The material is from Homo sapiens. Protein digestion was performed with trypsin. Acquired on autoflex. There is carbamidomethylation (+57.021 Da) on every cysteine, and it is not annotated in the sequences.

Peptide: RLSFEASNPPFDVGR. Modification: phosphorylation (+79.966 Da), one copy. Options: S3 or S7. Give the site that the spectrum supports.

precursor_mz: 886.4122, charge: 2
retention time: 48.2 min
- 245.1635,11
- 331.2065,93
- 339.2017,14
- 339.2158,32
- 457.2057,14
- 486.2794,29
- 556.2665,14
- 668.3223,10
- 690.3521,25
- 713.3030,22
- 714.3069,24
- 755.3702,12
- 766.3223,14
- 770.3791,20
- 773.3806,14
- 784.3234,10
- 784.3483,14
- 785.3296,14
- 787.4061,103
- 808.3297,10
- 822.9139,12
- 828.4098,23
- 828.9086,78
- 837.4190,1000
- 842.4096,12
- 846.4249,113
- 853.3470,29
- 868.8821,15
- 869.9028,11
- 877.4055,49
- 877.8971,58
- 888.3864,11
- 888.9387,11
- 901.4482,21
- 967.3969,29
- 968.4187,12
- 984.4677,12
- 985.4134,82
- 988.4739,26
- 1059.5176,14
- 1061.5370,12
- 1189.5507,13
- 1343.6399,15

Evidence: b5 at 713.3030, b6 at 784.3483 and y9 at 988.4739. Fits S3. Does not fit S7. site: S3 | peptide: RLS[+79.9663]FEASNPPFDVGR.

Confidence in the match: 0.99
Ions assigned:
ion	m/z
precursor-H3PO4^2	837.42
y7	787.41
y3	331.21
b8	985.41
precursor-NH3^2	877.90
precursor-H2O^2	877.41
b3-H3PO4	339.22
b8-H2O	967.40
b7-H2O	853.35
b4-H3PO4	486.28
y9	988.47
y6	690.35
b5	713.30
y8	901.45
y7-NH3	770.38
b12-H3PO4	1343.64
b6	784.35
internal-PPFD	457.21
b7-H3PO4	773.38
b6-H2O	766.32
y10	1059.52
y12^2	668.32